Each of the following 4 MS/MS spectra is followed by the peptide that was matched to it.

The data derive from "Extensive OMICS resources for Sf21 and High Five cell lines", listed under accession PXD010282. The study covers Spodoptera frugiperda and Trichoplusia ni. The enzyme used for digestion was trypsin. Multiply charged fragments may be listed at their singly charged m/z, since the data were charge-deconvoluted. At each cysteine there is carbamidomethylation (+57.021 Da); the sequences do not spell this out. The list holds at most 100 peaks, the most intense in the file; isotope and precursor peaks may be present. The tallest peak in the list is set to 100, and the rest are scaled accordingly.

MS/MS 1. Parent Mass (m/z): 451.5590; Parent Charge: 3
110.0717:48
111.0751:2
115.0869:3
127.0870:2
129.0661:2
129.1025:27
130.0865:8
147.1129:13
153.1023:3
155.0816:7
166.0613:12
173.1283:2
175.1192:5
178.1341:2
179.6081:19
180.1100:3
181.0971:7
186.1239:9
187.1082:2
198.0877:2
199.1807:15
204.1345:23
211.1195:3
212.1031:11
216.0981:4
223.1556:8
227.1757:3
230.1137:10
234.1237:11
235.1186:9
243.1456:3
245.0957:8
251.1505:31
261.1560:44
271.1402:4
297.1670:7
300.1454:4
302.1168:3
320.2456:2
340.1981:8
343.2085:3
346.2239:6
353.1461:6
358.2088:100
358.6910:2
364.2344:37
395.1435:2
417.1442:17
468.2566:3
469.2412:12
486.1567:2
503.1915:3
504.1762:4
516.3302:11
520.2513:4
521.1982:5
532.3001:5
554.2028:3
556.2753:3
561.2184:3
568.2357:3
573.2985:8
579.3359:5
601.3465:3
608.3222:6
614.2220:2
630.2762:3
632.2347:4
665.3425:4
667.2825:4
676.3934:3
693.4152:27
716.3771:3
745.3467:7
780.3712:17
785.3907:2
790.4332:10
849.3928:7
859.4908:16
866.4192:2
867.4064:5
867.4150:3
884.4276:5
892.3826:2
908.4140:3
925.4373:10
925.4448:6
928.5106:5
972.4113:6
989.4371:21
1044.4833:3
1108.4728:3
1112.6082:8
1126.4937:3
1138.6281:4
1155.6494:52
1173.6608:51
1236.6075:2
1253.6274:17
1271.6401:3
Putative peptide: LLHPM[+15.9949]GDSQPGGK (confident, 99%)
Precursor mass error: -0.2 ppm; Bonds covered: 11 of 12; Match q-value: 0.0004
Fragment ions: 110.0717 [Imm-H], 111.0751 [Imm-H isotope], 127.0870 [internal PG-CO], 129.1025 [y1-H2O], 130.0865 [y1-NH3], 147.1129 [y1], 155.0816 [internal PG], 179.6081 [y4²⁺], 180.1100 [y4²⁺ isotope], 186.1239 [y2-H2O], 187.1082 [y2-NH3], 198.0877 [internal SQ-H2O], 199.1807 [a2], 204.1345 [y2], 212.1031 [internal PGG], 216.0981 [internal SQ], 223.1556 [internal LH-CO], 227.1757 [b2], 235.1186 [internal HP], 243.1456 [y3-H2O], 245.0957 [internal PM[+15.9949]], 251.1505 [internal LH], 261.1560 [y3], 302.1168 [internal PM[+15.9949]G], 340.1981 [y4-H2O], 346.2239 [b3-H2O], 358.2088 [y4], 364.2344 [b3], 417.1442 [internal PM[+15.9949]GD], 469.2412 [y5-NH3], 504.1762 [internal PM[+15.9949]GDS], 556.2753 [y6-NH3], 573.2985 [y6], 601.3465 [b6-CH4SO], 608.3222 [b5], 632.2347 [internal PM[+15.9949]GDSQ], 665.3425 [b6], 716.3771 [b7-CH4SO], 745.3467 [y8], 780.3712 [b7], 849.3928 [b8-H2O], 867.4064 [b8], 892.3826 [y9], 925.4373 [y10-CH4SO], 972.4113 [y10-NH3], 989.4371 [y10], 1126.4937 [y11]

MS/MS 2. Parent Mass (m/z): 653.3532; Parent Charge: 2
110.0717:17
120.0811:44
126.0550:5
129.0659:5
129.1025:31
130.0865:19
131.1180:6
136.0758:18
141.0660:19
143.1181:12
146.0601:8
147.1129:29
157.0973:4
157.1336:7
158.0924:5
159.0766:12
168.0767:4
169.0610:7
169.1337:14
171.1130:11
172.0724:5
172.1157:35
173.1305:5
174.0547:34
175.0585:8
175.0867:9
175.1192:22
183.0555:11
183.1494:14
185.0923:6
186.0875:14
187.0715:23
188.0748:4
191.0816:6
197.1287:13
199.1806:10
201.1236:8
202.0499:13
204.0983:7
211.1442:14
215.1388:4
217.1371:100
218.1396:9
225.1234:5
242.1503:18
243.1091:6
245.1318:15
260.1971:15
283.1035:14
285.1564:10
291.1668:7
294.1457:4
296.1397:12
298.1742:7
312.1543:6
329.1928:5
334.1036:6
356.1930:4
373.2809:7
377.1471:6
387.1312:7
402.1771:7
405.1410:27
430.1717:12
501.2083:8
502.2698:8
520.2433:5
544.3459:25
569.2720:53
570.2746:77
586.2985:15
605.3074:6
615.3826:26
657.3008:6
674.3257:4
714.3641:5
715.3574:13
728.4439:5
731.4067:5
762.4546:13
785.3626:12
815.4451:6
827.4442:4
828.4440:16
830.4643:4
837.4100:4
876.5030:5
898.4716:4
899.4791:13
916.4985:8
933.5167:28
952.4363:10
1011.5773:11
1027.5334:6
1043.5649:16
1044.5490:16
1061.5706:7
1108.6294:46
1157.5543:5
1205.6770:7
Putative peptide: MLQGNFAGNLLK (confident, 99%)
Precursor mass error: +0.6 ppm; Bonds covered: 9 of 11; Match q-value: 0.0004
Fragment ions: 120.0811 [Imm-F], 129.1025 [y1-H2O], 130.0865 [y1-NH3], 147.1129 [y1], 217.1371 [a2], 218.1396 [a2 isotope], 243.1091 [internal AGN], 245.1318 [b2], 260.1971 [y2], 285.1564 [internal GNL], 356.1930 [internal AGNL], 373.2809 [y3], 544.3459 [y5], 615.3826 [y6], 762.4546 [y7], 876.5030 [y8], 933.5167 [y9], 1044.5490 [y10-NH3], 1061.5706 [y10]

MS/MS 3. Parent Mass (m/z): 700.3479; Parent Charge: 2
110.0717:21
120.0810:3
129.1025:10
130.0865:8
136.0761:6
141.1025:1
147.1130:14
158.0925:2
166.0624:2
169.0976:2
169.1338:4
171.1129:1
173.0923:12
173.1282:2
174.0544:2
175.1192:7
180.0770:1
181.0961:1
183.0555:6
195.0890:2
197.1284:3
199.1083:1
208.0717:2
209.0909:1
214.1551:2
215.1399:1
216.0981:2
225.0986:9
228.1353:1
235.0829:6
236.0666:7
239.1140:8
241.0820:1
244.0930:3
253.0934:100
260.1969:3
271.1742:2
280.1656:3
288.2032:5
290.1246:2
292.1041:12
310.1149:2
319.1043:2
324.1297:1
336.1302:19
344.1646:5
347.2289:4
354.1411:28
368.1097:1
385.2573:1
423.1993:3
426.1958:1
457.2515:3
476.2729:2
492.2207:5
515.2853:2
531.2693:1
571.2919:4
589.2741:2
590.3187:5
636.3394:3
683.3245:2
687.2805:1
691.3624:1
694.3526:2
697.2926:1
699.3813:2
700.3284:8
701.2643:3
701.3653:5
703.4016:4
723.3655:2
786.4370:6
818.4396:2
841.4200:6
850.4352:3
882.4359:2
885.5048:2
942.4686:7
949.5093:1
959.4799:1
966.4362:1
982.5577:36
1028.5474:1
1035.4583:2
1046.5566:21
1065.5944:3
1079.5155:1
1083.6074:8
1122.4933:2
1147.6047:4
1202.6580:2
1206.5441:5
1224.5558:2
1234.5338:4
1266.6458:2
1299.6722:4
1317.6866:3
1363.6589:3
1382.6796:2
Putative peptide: DHTPVM[+15.9949]LNESIK (confident, 99%)
Precursor mass error: -0.0 ppm; Bonds covered: 10 of 11; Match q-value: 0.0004; Organism: Spodoptera frugiperda
Fragment ions: 110.0717 [Imm-H], 129.1025 [y1-H2O], 130.0865 [y1-NH3], 147.1130 [y1], 169.1338 [internal PV-CO], 171.1129 [internal TP-CO], 181.0961 [internal TP-H2O], 197.1284 [internal PV], 199.1083 [internal TP], 216.0981 [internal NE-CO], 225.0986 [a2], 228.1353 [internal LN], 235.0829 [b2-H2O], 239.1140 [internal HT], 244.0930 [internal NE], 253.0934 [b2], 260.1969 [y2], 336.1302 [b3-H2O], 344.1646 [internal PVM[+15.9949]], 347.2289 [y3], 354.1411 [b3], 457.2515 [internal PVM[+15.9949]L], 476.2729 [y4], 571.2919 [internal PVM[+15.9949]LN], 590.3187 [y5], 697.2926 [b6], 703.4016 [y6], 786.4370 [y7-CH4SO], 850.4352 [y7], 885.5048 [y8-CH4SO], 949.5093 [y8], 982.5577 [y9-CH4SO], 1028.5474 [y9-H2O], 1035.4583 [b9-H2O], 1046.5566 [y9], 1083.6074 [y10-CH4SO], 1122.4933 [b10-H2O], 1147.6047 [y10], 1266.6458 [y11-H2O]

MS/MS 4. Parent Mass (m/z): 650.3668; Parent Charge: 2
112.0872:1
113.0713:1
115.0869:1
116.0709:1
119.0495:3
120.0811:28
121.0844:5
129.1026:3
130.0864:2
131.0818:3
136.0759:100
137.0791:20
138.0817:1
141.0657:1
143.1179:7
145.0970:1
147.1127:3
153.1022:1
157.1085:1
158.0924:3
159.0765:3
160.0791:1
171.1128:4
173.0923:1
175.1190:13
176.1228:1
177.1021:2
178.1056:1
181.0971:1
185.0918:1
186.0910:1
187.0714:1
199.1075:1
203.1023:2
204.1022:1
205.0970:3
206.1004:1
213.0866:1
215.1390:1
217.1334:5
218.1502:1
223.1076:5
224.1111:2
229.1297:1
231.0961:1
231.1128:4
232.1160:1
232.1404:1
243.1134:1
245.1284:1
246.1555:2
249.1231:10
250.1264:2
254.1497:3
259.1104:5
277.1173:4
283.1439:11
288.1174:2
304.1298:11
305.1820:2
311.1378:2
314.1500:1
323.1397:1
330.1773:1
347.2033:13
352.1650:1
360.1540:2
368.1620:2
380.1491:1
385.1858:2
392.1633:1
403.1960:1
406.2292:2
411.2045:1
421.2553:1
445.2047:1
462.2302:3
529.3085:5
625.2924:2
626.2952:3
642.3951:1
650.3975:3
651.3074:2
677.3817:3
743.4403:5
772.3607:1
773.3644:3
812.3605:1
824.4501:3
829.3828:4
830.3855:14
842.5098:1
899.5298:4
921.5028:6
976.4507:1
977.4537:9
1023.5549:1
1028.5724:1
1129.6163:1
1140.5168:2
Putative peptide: GITEGVTLPSIGR (fairly confident, 90%)
Precursor mass error: -0.3 ppm; Bonds covered: 9 of 12; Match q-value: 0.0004
Fragment ions: 112.0872 [Imm-R-NH3], 143.1179 [a2], 153.1022 [b2-H2O], 157.1085 [y1-H2O], 158.0924 [y1-NH3], 171.1128 [b2], 175.1190 [y1], 176.1228 [y1 isotope], 232.1404 [y2], 254.1497 [b3-H2O], 529.3085 [y5], 642.3951 [y6], 743.4403 [y7], 842.5098 [y8], 899.5298 [y9], 1028.5724 [y10], 1129.6163 [y11]